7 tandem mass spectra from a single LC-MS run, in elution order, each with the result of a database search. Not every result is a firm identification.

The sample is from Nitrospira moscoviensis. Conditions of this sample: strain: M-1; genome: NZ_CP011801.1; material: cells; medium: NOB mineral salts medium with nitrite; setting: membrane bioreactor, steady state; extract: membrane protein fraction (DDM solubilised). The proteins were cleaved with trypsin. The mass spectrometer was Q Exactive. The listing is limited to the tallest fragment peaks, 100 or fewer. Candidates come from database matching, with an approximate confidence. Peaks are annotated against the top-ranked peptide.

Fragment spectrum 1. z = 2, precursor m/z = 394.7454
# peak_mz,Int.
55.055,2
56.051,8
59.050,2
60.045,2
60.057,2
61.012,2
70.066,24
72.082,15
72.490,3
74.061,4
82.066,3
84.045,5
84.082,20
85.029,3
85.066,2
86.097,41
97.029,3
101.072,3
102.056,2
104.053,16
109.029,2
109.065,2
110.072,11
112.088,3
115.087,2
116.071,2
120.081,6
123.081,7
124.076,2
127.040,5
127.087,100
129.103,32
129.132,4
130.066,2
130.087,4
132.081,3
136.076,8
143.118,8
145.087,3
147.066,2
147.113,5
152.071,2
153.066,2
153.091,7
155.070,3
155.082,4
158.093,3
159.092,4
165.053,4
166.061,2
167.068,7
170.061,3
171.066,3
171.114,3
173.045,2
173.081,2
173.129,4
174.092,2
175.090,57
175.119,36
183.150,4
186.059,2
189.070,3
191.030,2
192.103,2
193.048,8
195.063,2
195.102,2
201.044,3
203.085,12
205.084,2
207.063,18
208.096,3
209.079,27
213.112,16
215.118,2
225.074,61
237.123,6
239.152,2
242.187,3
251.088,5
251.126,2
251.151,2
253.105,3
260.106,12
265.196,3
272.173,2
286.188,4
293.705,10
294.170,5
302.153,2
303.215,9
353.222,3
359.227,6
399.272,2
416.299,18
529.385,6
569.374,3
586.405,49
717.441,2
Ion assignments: 84.082 -> imm. K-NH3 | 86.097 -> imm. L/I | 104.053 -> imm. M | 112.088 -> imm. R-NH3 | 158.093 -> y1-NH3 | 175.090 -> a2 | 175.119 -> y1 | 203.085 -> b2 | 260.106 -> b3 | 265.196 -> y4^2+ | 286.188 -> y2-NH3 | 293.705 -> y5^2+ | 302.153 -> int. MGL | 303.215 -> y2 | 359.227 -> y6^2+ | 399.272 -> y3-NH3 | 416.299 -> y3 | 529.385 -> y4 | 569.374 -> y5-NH3 | 586.405 -> y5 | 717.441 -> y6
What it could be:
* AMGLIKR | almost certain

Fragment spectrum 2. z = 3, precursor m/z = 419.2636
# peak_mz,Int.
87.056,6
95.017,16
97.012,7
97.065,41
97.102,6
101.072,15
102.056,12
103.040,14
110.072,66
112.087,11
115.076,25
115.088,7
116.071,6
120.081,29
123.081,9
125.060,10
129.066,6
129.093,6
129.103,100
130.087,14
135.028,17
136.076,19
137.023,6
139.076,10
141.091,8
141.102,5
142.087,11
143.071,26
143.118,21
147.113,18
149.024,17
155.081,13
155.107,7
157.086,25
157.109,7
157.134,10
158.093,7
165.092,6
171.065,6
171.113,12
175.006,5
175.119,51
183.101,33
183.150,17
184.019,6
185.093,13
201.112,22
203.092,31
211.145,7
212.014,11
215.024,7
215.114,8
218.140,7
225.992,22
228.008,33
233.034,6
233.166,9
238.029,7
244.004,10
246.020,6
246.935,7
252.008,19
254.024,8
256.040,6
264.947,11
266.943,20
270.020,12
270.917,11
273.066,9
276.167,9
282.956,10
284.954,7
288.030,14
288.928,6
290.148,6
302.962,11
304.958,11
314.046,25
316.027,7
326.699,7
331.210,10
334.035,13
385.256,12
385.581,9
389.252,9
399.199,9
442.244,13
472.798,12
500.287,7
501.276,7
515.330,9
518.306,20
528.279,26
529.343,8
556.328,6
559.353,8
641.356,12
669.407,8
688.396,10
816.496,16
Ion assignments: 102.056 -> imm. E | 112.087 -> imm. R-NH3 | 157.109 -> y1-H2O | 158.093 -> y1-NH3 | 171.113 -> a2 | 175.119 -> y1 | 276.167 -> y2 | 385.581 -> y10^3+ | 389.252 -> y3 | 472.798 -> y8^2+ | 529.343 -> y9^2+ | 559.353 -> y5 | 688.396 -> y6 | 816.496 -> y7
What it could be:
* TPLKKEGLLTR | highly likely

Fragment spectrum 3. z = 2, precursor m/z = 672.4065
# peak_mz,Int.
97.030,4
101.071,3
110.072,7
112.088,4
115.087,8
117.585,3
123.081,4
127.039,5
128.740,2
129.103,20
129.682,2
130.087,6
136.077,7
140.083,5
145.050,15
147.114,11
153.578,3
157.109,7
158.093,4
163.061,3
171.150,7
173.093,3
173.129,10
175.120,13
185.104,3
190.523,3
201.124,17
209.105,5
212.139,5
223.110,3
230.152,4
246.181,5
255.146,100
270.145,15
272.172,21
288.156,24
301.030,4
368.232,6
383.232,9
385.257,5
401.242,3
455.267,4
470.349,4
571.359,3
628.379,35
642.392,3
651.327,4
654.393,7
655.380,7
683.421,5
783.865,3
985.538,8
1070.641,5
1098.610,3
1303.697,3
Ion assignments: no assignments
What it could be: no reliable match

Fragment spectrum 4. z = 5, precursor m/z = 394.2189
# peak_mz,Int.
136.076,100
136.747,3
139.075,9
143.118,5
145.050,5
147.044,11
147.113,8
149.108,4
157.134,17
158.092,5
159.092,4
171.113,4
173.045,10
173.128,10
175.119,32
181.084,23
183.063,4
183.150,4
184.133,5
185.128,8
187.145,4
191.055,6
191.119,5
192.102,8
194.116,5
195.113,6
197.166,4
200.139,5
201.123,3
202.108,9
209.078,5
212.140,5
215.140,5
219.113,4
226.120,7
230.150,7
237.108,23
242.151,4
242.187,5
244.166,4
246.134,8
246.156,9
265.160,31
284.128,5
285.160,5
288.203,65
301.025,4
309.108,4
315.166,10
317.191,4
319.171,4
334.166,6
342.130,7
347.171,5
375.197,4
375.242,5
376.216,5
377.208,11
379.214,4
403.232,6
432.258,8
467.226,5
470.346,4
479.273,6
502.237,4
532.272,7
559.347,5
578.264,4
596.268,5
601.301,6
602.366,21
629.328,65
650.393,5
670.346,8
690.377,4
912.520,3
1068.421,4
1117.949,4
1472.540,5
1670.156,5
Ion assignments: 136.076 -> imm. Y | 158.092 -> y1-NH3 | 175.119 -> y1 | 288.203 -> y2 | 315.166 -> y5^2+ | 342.130 -> int. PED | 379.214 -> y6^2+ | 403.232 -> y3 | 479.273 -> y8^2+ | 532.272 -> y4 | 629.328 -> y5
What it could be:
* YTKQFDKVSLKPEDLR | highly likely

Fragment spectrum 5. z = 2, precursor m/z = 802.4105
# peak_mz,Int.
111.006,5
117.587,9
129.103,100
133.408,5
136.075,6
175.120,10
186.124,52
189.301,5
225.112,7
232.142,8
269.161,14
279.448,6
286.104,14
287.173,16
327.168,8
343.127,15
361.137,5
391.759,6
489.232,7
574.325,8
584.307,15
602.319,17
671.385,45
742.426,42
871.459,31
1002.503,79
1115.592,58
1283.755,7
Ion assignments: 175.120 -> y1 | 186.124 -> int. GK | 232.142 -> y2 | 269.161 -> int. TGK-H2O | 286.104 -> b3-H2O | 287.173 -> int. TGK | 327.168 -> int. PTQ | 343.127 -> b4-H2O | 361.137 -> b4 | 489.232 -> b5 | 574.325 -> y5 | 584.307 -> b6-H2O | 602.319 -> b6 | 671.385 -> y6 | 742.426 -> y7 | 871.459 -> y8 | 1002.503 -> y9 | 1115.592 -> y10
What it could be:
* DSTGKIMEAPTQLGR | almost certain

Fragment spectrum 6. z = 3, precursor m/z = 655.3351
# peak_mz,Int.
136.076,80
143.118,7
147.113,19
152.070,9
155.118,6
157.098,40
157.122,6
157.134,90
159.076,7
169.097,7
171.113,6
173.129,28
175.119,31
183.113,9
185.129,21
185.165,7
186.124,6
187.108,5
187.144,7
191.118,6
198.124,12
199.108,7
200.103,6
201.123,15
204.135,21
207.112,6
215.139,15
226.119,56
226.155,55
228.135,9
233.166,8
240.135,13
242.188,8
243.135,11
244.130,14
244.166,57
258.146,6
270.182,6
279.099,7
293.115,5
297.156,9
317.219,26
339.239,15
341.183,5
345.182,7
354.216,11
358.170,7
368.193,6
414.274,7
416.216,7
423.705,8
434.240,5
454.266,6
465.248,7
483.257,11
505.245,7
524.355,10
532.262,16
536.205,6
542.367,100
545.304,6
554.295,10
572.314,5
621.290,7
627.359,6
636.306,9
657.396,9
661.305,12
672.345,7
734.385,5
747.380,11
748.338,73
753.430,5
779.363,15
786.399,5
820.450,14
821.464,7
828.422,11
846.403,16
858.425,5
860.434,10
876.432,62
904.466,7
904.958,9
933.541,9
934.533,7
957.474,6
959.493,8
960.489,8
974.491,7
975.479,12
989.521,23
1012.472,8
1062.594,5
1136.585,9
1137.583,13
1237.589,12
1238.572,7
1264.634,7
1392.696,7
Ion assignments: 157.098 -> b2 | 175.119 -> y1 | 228.135 -> b3 | 358.170 -> int. TGAQ | 416.216 -> int. ADKT | 532.262 -> y4 | 554.295 -> b6-H2O | 661.305 -> y5 | 747.380 -> y13^2+ | 748.338 -> y6 | 828.422 -> b9 | 858.425 -> y7-H2O | 860.434 -> y15-NH3^2+ | 876.432 -> y7 | 904.466 -> y16^2+ | 957.474 -> b10-H2O | 975.479 -> b10 | 989.521 -> y8 | 1136.585 -> y9 | 1264.634 -> y10 | 1392.696 -> y12
What it could be:
* GVADKTGAQFIKSENWGR | highly likely
Further peaks fit a co-eluting peptide: AIPQKEAYELYDPKIGK, charge 3, m/z 655.02; its peaks: 147.113 -> y1 | 185.129 -> b2 | 204.135 -> y2 | 317.219 -> y3 | 542.367 -> y5 | 657.396 -> y6 | 933.541 -> y8

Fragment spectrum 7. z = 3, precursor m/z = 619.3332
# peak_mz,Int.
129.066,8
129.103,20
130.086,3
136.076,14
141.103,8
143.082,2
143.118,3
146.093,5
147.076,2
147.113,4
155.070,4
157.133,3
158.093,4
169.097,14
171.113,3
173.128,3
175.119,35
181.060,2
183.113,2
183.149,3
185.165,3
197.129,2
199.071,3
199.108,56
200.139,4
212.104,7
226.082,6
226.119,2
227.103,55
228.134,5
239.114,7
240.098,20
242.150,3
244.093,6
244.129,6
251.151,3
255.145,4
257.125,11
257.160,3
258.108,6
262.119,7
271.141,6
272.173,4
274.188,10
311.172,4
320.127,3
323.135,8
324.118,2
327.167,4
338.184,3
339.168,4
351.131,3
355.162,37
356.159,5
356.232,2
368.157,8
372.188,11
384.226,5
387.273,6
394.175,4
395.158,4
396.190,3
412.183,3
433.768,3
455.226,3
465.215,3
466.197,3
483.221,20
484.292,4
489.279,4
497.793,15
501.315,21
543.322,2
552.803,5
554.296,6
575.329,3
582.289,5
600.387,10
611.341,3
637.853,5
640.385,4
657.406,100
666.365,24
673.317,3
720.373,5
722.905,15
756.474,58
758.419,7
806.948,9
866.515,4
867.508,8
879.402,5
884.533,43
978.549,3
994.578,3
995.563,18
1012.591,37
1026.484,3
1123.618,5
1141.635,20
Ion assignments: 158.093 -> y1-NH3 | 175.119 -> y1 | 226.082 -> b2-H2O | 244.093 -> b2 | 255.145 -> y2-NH3 | 272.173 -> y2 | 323.135 -> b3-H2O | 324.118 -> b3-NH3 | 394.175 -> b4-H2O | 395.158 -> b4-NH3 | 412.183 -> b4 | 543.322 -> y5 | 552.803 -> y10^2+ | 554.296 -> a6 | 582.289 -> b6 | 637.853 -> y12^2+ | 666.365 -> y13^2+ | 722.905 -> y14^2+ | 758.419 -> y15^2+ | 806.948 -> y16^2+
What it could be:
* ENPAIGGIGSNFRVTAPR | almost certain